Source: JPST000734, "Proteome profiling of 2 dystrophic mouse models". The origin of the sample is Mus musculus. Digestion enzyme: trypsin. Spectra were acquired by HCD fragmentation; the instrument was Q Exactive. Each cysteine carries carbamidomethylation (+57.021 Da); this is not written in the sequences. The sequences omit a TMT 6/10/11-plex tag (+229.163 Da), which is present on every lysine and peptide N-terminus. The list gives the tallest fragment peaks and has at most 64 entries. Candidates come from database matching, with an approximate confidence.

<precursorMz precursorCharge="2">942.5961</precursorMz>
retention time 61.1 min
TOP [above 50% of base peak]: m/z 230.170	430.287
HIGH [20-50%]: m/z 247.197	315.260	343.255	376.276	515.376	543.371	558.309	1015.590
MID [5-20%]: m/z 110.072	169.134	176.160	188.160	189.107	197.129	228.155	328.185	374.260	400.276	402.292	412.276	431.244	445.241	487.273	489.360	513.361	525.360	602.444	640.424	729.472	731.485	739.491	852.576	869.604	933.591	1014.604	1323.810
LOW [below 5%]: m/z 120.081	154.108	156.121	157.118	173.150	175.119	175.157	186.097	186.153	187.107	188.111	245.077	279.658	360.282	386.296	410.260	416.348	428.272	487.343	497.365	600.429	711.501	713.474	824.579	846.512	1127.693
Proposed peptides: unknown